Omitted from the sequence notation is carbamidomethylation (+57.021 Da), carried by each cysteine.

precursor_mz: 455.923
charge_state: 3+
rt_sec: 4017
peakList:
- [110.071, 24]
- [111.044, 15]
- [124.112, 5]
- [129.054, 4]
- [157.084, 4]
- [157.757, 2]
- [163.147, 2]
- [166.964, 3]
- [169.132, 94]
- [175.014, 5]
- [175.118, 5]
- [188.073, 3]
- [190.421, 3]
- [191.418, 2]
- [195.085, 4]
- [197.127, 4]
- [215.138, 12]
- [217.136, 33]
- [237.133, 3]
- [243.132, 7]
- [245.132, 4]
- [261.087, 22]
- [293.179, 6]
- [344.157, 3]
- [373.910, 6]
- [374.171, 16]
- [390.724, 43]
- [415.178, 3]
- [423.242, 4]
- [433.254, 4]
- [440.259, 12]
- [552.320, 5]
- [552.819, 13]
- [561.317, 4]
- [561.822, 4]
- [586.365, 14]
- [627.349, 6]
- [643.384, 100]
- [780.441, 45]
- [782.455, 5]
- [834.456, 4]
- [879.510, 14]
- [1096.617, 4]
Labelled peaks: {"175.118": "y1 +R", "586.365": "y5", "643.384": "y6 +G", "780.441": "y7 +H", "390.724": "y7++", "879.510": "y8 +V", "440.259": "y8++", "561.317": "y10++ +EL", "245.132": "b2 +LM", "374.171": "b3 +E", "552.320": "y10-H2O++", "217.136": "a2", "195.085": "int HG", "215.138": "int EL-CO", "237.133": "int VH", "243.132": "int EL", "261.087": "int ME", "110.071": "imm(H)", "561.822": "y10++ isotope"}
Call: LMELVHGGLQLR (confidence 99%)
Modifications: none
Molecular formula: C60H104N18O16S
Explained intensity: 64%
Protein's organism: Homo sapiens
Precursor neutral mass: 1364.747 Da
Residues whose order the peaks leave open: L1-M2, G8-L11

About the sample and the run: The biological source of the sample is Homo sapiens. The sample was digested using trypsin. Frag. method: HCD.